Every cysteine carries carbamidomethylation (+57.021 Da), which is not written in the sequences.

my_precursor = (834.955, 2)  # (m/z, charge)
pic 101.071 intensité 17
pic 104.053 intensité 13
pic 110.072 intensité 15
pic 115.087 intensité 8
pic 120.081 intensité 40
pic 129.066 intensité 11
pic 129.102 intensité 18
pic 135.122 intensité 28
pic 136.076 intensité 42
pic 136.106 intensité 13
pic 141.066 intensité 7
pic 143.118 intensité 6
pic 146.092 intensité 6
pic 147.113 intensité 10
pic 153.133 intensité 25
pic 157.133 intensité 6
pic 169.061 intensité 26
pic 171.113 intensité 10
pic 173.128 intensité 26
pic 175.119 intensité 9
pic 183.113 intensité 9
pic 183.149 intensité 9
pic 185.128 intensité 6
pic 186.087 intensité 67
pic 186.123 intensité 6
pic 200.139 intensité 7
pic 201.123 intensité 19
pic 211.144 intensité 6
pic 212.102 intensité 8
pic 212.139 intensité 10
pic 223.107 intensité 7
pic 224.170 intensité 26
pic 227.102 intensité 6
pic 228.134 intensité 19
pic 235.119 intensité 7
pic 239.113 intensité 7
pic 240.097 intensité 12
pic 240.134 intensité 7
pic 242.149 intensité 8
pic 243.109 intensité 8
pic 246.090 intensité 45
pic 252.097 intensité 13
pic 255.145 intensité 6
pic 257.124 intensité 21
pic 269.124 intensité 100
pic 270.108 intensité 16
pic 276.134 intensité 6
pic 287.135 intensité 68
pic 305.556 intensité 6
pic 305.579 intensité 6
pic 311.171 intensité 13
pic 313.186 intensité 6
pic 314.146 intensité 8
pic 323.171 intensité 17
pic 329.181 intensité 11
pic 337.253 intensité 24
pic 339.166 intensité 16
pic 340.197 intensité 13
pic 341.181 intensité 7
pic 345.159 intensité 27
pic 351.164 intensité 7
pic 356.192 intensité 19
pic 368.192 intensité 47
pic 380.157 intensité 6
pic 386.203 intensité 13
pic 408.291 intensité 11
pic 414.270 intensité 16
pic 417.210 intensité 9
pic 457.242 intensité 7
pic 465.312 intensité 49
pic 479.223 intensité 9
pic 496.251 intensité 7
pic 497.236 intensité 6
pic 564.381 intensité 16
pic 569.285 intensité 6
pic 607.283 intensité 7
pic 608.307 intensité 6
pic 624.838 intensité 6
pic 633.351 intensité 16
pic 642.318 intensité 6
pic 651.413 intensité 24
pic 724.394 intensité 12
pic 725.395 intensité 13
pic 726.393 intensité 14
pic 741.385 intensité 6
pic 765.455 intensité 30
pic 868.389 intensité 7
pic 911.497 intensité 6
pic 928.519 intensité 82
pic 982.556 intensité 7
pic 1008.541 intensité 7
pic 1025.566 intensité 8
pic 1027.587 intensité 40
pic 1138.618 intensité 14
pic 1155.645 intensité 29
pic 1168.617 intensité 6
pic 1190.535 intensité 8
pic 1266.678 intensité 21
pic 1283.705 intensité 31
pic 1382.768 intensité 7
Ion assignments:
y1: 153.133
y2: 224.170
y3: 337.253
y4: 408.291
y5: 465.312
y6: 564.381
y7: 651.413
y8: 765.455
y9: 928.519
y10: 1027.587
y11: 1155.645
y12: 1283.705
y13: 1382.768
b2: 186.087
b3: 287.135
b4: 386.203
b6: 642.318
b7: 741.385
y1-H2O: 135.122
y1-NH3: 136.106
y9-NH3: 911.497
y11-NH3: 1138.618
y12-NH3: 1266.678
y12-H2O^2+: 633.351
b2-NH3: 169.061
b3-H2O: 269.124
b3-NH3: 270.108
b4-H2O: 368.192
b5-H2O: 496.251
b5-NH3: 497.236
int GA: 129.066
int AL-CO: 157.133
int TV-CO: 173.128
int TV-H2O: 183.113
int AL: 185.128
int VQ-CO: 200.139
int TV: 201.123
int VQ: 228.134
int GAL: 242.149
int QQ: 257.124
int QTV-H2O: 311.171
int GALA: 313.186
int QTV: 329.181
int VQQ: 356.192
int QTVQ: 457.242
imm(Q): 101.071
imm(Y): 136.076
Rank 1: GQTVQQVYNSVGALAK(+6) - 99%
Modified residues: a heavy SILAC label on K16
Formula: C66[13C]6H119N21O24
Calculated mass: 1667.8938 Da
Bond coverage: 14 of 15
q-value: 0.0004
Stretches of unproven order: G1-Q2

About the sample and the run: The sample analysed here came from Mus musculus. Proteins were subjected to digestion with trypsin. Fragmented by HCD.